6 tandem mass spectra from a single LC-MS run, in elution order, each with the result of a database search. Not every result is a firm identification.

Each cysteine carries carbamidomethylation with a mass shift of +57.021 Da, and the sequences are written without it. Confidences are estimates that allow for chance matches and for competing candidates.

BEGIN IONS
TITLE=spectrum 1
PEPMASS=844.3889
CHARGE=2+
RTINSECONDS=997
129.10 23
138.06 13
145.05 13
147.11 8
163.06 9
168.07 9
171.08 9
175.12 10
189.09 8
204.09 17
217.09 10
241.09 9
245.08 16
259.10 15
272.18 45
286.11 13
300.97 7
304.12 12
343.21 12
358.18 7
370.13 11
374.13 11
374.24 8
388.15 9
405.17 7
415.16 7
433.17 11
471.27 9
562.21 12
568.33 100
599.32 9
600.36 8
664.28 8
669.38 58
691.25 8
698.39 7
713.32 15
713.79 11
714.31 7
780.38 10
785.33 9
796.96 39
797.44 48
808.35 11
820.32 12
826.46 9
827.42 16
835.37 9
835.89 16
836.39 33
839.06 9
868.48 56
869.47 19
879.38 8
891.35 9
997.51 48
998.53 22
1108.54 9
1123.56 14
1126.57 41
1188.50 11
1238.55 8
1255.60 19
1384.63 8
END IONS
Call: STDEEEEAQTPQAPR
Confidence: very strong, 99%
Modified residues: none
Calculated mass: 1686.7333 Da
Matched intensity: 52%
Bonds covered: 13 of 14
Order not fixed by the main ion series: S1-T2
Annotation:
| m/z | ion |
|---|---|
| 175.12 | y1 |
| 272.18 | y2 |
| 343.21 | y3 |
| 471.27 | y4 |
| 568.33 | y5 |
| 669.38 | y6 |
| 797.44 | y7 |
| 868.48 | y8 |
| 997.51 | y9 |
| 1126.57 | y10 |
| 1255.60 | y11 |
| 1384.63 | y12 |
| 189.09 | b2 |
| 304.12 | b3 |
| 433.17 | b4 |
| 562.21 | b5 |
| 691.25 | b6 |
| 891.35 | b8 |
| 1108.54 | y10-18 |
| 171.08 | b2-18 |
| 286.11 | b3-18 |
| 835.37 | precursor-18^2+ |

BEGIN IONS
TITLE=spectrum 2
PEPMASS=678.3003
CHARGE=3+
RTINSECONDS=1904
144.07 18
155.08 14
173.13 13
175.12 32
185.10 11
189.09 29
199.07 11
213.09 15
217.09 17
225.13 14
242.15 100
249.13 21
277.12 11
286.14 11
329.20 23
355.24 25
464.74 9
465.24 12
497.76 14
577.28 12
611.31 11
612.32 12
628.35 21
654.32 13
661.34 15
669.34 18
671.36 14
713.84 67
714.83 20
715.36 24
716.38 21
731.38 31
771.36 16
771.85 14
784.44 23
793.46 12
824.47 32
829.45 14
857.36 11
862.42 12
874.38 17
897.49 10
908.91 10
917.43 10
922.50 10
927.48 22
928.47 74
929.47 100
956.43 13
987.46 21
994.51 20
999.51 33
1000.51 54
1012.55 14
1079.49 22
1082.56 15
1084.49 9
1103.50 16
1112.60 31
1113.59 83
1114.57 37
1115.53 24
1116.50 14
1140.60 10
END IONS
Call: DTGSMDPDVQLCHCIER
Confidence: strong, 90%
Modified residues: only the fixed ones
Calculated mass: 2031.8448 Da
Matched intensity: 18%
Bonds covered: 8 of 16
Order not fixed by the main ion series: D1-T2, G3-M5, P7-V9, C12-H13, C14-E16
Annotation:
| m/z | ion |
|---|---|
| 175.12 | y1 |
| 577.28 | y4 |
| 874.38 | y6 |
| 987.46 | y7 |
| 1115.53 | y8 |
| 713.84 | y11^2+ |
| 771.36 | y12^2+ |
| 908.91 | y15^2+ |
| 217.09 | b2 |
| 857.36 | y6-17 |
| 199.07 | b2-18 |
| 189.09 | a2 |

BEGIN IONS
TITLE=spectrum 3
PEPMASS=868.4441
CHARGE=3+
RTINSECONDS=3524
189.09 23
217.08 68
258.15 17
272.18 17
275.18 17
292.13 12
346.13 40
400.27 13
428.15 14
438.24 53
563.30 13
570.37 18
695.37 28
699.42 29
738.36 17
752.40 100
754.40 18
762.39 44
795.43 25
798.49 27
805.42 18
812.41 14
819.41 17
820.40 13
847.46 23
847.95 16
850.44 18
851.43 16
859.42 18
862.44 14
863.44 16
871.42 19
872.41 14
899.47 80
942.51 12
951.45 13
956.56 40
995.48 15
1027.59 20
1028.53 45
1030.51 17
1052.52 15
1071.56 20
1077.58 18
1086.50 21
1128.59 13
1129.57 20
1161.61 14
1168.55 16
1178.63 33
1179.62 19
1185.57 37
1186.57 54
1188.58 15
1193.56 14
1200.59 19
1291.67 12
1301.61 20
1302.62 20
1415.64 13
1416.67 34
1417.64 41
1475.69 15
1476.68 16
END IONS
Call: ERPGLIEFEECDTASAVEGIKPR
Confidence: very strong, 99%
Modified residues: only the fixed ones
Calculated mass: 2602.2697 Da
Matched intensity: 19%
Bonds covered: 12 of 22
Order not fixed by the main ion series: E1-E7, C11-D12, S15-A16, G19-I20, P22-R23
Annotation:
| m/z | ion |
|---|---|
| 272.18 | y2 |
| 400.27 | y3 |
| 570.37 | y5 |
| 699.42 | y6 |
| 798.49 | y7 |
| 956.56 | y9 |
| 1027.59 | y10 |
| 795.43 | b7 |
| 942.51 | b8 |
| 1071.56 | b9 |
| 1200.59 | b10 |
| 1475.69 | b12 |
| 862.44 | precursor-18^3+ |
| 1476.68 | b12 isotope |

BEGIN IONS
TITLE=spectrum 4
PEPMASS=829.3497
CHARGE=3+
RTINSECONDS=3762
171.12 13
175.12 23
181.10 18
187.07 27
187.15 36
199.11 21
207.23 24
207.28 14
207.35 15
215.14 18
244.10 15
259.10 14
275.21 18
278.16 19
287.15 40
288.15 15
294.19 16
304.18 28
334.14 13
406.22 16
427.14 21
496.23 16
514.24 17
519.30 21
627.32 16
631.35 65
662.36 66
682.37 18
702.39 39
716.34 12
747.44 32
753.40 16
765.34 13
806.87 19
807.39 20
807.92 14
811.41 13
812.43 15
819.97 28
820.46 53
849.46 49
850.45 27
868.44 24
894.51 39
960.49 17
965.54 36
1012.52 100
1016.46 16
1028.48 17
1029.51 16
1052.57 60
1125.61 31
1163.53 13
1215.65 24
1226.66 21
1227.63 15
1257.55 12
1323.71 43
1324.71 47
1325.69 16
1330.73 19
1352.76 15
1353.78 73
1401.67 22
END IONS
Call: TIDQFEYDGCDNCDAYLQMK
Confidence: strong, 90%
Modified residues: only the fixed ones
Calculated mass: 2484.9872 Da
Matched intensity: 13%
Bonds covered: 9 of 19
Order not fixed by the main ion series: T1-I2, D3-C10, D11-N12, M19-K20
Annotation:
| m/z | ion |
|---|---|
| 278.16 | y2 |
| 406.22 | y3 |
| 519.30 | y4 |
| 682.37 | y5 |
| 753.40 | y6 |
| 868.44 | y7 |
| 1028.48 | y8 |
| 1257.55 | y10 |
| 215.14 | b2 |
| 716.34 | b6-18 |
| 187.15 | a2 |

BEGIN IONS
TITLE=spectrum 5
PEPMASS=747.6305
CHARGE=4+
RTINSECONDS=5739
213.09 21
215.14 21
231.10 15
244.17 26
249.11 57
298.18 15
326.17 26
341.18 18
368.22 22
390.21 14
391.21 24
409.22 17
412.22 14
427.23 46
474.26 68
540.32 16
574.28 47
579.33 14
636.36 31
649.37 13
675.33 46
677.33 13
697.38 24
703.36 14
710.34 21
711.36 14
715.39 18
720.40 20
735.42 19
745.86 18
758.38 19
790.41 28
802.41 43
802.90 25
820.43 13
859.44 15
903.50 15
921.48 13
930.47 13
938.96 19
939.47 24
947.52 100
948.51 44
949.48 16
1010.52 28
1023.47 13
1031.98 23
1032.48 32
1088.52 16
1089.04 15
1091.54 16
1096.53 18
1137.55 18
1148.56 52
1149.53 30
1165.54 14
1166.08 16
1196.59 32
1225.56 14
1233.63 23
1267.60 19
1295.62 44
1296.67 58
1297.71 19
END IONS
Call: ITSAVWGPLGECIIAGHESGELNQYSAK
Confidence: strong, 90%
Modified residues: only the fixed ones
Calculated mass: 2986.4495 Da
Matched intensity: 24%
Bonds covered: 13 of 27
Order not fixed by the main ion series: I1-T2, S3-W6, G10-E11, C12-I13, A15-H17, S19-E21, Q24-K28
Annotation:
| m/z | ion |
|---|---|
| 710.34 | y6 |
| 412.22 | y7^2+ |
| 1096.53 | y10 |
| 1225.56 | y11 |
| 745.86 | y14^2+ |
| 802.41 | y15^2+ |
| 938.96 | y17^2+ |
| 1031.98 | y19^2+ |
| 1088.52 | y20^2+ |
| 758.38 | y21^3+ |
| 1165.54 | y22^2+ |
| 215.14 | b2 |
| 715.39 | b7 |
| 1196.59 | b23^2+ |
| 1023.47 | y19-17^2+ |
| 697.38 | b7-18 |
| 939.47 | y17^2+ isotope |
| 1032.48 | y19^2+ isotope |

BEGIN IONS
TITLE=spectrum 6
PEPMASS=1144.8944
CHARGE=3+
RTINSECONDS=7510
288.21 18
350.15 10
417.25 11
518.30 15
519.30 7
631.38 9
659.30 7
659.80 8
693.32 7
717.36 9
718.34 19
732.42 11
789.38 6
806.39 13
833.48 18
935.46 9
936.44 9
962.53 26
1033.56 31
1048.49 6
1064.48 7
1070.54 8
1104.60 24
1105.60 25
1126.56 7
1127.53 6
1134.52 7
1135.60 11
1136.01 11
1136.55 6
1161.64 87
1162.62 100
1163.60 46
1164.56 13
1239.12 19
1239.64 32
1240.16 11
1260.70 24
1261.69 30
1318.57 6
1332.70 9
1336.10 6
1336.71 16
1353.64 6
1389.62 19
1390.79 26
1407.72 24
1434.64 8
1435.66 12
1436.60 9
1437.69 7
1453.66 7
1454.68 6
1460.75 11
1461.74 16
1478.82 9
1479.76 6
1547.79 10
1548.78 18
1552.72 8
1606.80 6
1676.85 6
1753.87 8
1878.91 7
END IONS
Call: FTYDQDGEPIQTFHFQAPTMATYQVVELR
Confidence: weak, 60%
Annotation:
| m/z | ion |
|---|---|
| 288.21 | y2 |
| 417.25 | y3 |
| 1407.72 | y12 |
| 1606.80 | y14 |
| 1753.87 | y15 |
| 1239.12 | y21^2+ |
| 1460.75 | y13-18 |
| 1461.74 | y13-17 |

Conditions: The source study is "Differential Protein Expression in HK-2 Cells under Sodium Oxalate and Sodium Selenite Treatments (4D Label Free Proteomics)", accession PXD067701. The sample was obtained from Homo sapiens. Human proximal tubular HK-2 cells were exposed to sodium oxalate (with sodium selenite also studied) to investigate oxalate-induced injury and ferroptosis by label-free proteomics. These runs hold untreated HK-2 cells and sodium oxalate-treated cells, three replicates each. Sample details: strain: HK-2; material: cells. Enzyme used for proteolysis: trypsin. Instrument used: Q Exactive. Fragmentation used: HCD.